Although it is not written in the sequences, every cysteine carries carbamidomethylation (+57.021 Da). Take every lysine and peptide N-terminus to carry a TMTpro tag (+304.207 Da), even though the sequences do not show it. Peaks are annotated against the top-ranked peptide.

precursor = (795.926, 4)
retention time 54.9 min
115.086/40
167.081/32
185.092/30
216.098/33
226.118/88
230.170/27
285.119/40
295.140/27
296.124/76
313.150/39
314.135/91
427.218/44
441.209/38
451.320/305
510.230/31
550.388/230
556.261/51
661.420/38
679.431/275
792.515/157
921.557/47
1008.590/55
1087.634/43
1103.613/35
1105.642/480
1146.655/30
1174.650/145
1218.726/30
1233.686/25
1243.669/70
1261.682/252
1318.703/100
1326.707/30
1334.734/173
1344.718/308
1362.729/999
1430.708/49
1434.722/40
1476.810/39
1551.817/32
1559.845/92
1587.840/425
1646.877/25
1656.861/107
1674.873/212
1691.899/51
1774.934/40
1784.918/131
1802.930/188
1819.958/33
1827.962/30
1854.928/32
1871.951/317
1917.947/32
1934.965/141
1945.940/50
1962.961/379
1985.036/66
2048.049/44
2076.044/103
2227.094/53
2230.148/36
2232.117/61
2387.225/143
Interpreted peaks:
- y1 +K, 451.32
- y2 +V, 550.39
- y3 +E, 679.43
- y4 +I, 792.52
- y5 +E, 921.56
- y6 +S, 1008.59
- y7 +P, 1105.64
- y8 +L, 1218.73
- b8, 1103.61
- b9 +A, 1174.65
- b10 +S, 1261.68
- b11 +T, 1362.73
- b13 +PQ, 1587.84
- b14 +S, 1674.87
- b15 +Q, 1802.93
- b16 +C, 1962.96
- b17 +L, 2076.04
- y3-18, 661.42
- y7-18, 1087.63
- b10-18, 1243.67
- b11-18, 1344.72
- b14-18, 1656.86
- b15-18, 1784.92
- b16-17, 1945.94
- a9, 1146.66
- a10, 1233.69
- a11, 1334.73
- a13, 1559.85
- a14, 1646.88
- a15, 1774.93
- a16, 1934.97
- a17, 2048.05
- PS-18 internal, 167.08
- PS internal, 185.09
- QS internal, 216.10
- PQ internal, 226.12
- PQS-18 internal, 295.14
- PSE-18 internal, 296.12
- PQS internal, 313.15
- PSE internal, 314.14
- LPSE internal, 427.22
- PQSQ internal, 441.21
- PSEIE internal, 556.26
Putative peptide: VRPSTGNSASTPQSQCLPSEIEVK (prob. 99%)
Cleavages seen: 15 of 23
Protein's organism: Rattus norvegicus
Neutral mass: 3179.675 Da
Order not fixed by the main ion series: V1-S8, P12-Q13

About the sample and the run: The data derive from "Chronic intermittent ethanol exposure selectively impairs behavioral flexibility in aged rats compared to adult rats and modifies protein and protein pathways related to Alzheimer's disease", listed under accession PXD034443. Sampled organism(s): Rattus norvegicus. The sample: material: hippocampus; time: young adult (8 weeks old at start); tmt mix: ethanol gavage and water gavage rats; fraction: 24. The digestion used trypsin. What were the spectra measured on? Q Exactive HF.